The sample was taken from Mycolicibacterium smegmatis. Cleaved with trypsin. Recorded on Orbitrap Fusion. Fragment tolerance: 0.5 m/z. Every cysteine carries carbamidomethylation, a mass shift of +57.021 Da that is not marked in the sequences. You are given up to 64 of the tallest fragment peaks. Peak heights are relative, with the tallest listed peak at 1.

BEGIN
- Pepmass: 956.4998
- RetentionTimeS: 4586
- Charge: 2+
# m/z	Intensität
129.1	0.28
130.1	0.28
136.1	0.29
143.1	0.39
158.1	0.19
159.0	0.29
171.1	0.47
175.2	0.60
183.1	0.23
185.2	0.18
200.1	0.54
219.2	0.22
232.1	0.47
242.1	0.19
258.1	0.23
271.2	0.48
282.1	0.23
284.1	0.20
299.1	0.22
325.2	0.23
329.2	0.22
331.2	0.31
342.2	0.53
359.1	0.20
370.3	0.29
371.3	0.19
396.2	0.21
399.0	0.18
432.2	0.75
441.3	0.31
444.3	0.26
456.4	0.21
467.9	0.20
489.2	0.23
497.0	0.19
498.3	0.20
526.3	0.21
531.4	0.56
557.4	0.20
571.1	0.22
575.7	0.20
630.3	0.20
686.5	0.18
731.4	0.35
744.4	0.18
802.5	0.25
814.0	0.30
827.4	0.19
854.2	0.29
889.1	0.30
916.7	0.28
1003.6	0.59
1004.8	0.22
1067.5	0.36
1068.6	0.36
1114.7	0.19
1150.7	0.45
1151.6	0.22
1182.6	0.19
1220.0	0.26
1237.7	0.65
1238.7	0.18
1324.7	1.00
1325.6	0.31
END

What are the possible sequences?
VAAQAFSSFSNATVVTVGR
Reliability: 0.99
Next best: none

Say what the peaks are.
y(13) (1324.7), y(4) (432.2), y(12) (1237.7), y(1) (175.2), y(10) (1003.6), y(5) (531.4), a(4) (342.2), y(2) (232.1), b(2) (171.1), y(11) (1150.7), a(2) (143.1), y(7) (731.4), y(3) (331.2), b(5) (441.3), y(13) isotope (1325.6), b(4) (370.3), y(9) (916.7), y(8) (802.5), y(11) isotope (1151.6), b(3) (242.1), y(1)-NH3 (158.1), y(12) isotope (1238.7), b(8)-H2O (744.4)

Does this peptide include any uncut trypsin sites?
No missed sites.

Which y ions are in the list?
y1, y2, y3, y4, y5, y7, y8, y9, y10, y11, y12 and y13.

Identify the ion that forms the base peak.
m/z 1324.7: y(13), the last 13 residues (SSFSNATVVTVGR), charge 1+.